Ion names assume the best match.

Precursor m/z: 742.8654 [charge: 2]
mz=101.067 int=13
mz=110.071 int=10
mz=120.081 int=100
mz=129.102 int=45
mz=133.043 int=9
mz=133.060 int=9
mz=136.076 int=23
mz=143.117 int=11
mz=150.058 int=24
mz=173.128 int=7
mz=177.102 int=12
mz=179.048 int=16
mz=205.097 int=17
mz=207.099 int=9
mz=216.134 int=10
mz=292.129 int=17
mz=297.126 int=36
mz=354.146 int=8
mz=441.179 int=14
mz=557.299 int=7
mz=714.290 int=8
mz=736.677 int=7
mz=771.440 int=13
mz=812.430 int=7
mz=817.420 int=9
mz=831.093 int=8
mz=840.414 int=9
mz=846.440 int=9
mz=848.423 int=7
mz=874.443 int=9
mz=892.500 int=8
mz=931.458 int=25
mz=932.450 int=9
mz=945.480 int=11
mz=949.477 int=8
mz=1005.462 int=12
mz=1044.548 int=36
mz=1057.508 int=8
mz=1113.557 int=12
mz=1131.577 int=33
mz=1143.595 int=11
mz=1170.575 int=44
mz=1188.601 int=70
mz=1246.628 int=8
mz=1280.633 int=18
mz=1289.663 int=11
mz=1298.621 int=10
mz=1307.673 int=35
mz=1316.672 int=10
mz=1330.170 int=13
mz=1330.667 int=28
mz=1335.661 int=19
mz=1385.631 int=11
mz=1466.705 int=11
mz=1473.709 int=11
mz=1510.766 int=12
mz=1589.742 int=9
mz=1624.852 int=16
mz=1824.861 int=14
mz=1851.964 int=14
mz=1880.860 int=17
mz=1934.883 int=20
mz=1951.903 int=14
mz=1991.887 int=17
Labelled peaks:
150.058: y1
297.126: y2
354.146: y3
441.179: y4
714.290: y6
1113.557: y10
1170.575: y11
1298.621: y12
1385.631: y13
557.299: b6
771.440: b8
931.458: b9
1044.548: b10
1131.577: b11
1188.601: b12
1335.661: b13
1280.633: y12-H2O
1307.673: a13
177.102: internal GF-CO
205.097: internal GF
292.129: internal SGF
120.081: immonium F
133.043: immonium C(cam)
First choice: VSQGGKTIC[Carbamidomethyl]LSGFM - high
Calculated mass: 1483.7163 Da; Precursor mass error: -0.0 ppm; Cleavages seen: 11 of 13; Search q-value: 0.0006; Measured neutral mass: 1483.716 Da

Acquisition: The biological source of the sample is Mus musculus. Conditions of this sample: extract: 80% acetonitrile supernatant, HLB solid phase extraction, reduced and alkylated peptides. Protease: none. Which instrument? Q Exactive.